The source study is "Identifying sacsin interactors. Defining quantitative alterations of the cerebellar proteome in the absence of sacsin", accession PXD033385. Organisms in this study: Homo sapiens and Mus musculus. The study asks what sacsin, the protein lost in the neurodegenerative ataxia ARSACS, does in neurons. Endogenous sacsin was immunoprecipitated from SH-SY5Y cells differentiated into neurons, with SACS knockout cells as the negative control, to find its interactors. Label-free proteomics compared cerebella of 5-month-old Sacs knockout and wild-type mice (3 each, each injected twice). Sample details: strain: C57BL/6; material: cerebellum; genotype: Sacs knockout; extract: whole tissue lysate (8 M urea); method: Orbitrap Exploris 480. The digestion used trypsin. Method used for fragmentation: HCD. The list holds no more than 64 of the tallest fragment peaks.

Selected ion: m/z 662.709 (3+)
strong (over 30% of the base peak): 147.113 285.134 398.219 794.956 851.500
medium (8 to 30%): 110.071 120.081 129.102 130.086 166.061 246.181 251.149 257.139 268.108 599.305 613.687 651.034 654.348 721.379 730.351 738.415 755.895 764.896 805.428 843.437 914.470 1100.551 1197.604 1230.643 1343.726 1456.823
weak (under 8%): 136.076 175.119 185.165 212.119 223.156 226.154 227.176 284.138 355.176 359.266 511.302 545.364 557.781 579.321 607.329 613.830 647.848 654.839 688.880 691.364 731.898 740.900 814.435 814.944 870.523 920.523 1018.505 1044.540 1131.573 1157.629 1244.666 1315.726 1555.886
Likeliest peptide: FHILVANRDFIDSVLVK
P(correct): 0.50
Could also be: FHLLVANRDFIDSVLVK (prob. 0.50)
Leucine and isoleucine cannot be told apart here.
Neutral mass: 1985.105 Da
Annotation (best match): 110.071 (imm H), 120.081 (imm F), 129.102 (y1-H2O), 130.086 (y1-NH3), 147.113 (y1), 223.156 (int HI-CO), 227.176 (int IL), 246.181 (y2), 251.149 (int HI), 257.139 (a2), 285.134 (b2), 359.266 (y3), 398.219 (b3), 511.302 (b4), 545.364 (y5), 607.329 (b10++), 613.687 (y16+++), 688.880 (y12++), 721.379 (b12++), 738.415 (y13++), 755.895 (b13-H2O++), 764.896 (b13++), 794.956 (y14++), 805.428 (b14-H2O++), 814.435 (b14++), 814.944 (b14++ M+1), 851.500 (y15++)